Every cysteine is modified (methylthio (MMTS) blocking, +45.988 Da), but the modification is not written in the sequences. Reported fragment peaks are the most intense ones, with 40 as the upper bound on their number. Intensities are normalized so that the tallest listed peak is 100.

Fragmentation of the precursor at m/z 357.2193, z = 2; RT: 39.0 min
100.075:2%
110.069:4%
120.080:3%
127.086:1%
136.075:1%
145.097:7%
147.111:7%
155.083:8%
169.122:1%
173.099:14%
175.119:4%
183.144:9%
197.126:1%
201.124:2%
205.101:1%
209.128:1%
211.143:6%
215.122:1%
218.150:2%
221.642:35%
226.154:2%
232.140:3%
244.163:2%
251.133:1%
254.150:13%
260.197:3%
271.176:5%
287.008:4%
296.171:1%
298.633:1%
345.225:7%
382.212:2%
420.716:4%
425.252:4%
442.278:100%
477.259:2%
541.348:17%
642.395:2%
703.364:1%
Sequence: ATVPLGR - 0.99
Mods: none | Mass error: +1.2 ppm | Bond coverage: 6 of 6 | Protein: GLOBIN domain-containing protein (HPBE_LOCUS22109, A0A183GHQ5) | Location: 13-19 | Taxon: Heligmosomoides polygyrus
Peak labels:
100.075:2% [unassigned]
110.069:4% [unassigned]
120.080:3% [unassigned]
127.086:1% [unassigned]
136.075:1% [unassigned]
145.097:7% [a2]
147.111:7% [unassigned]
155.083:8% [b2-H2O]
169.122:1% [unassigned]
173.099:14% [unassigned]
175.119:4% [y1]
183.144:9% [unassigned]
197.126:1% [unassigned]
201.124:2% [TV internal]
205.101:1% [unassigned]
209.128:1% [unassigned]
211.143:6% [PL internal]
215.122:1% [unassigned]
218.150:2% [unassigned]
221.642:35% [y4²⁺]
226.154:2% [unassigned]
232.140:3% [y2]
244.163:2% [a3]
251.133:1% [unassigned]
254.150:13% [b3-H2O]
260.197:3% [unassigned]
271.176:5% [y5²⁺]
287.008:4% [unassigned]
296.171:1% [unassigned]
298.633:1% [unassigned]
345.225:7% [y3]
382.212:2% [unassigned]
420.716:4% [unassigned]
425.252:4% [y4-NH3]
442.278:100% [y4]
477.259:2% [unassigned]
541.348:17% [y5]
642.395:2% [y6]
703.364:1% [unassigned]

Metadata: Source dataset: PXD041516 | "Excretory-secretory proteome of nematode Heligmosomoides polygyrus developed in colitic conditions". In terms of species, the sample is from Heligmosomoides polygyrus bakeri. Conditions of this sample: material: excretory-secretory products; time: L4 stage (6 days post infection). Protein cleavage by trypsin. Measurements were performed with LTQ Orbitrap Elite as the instrument.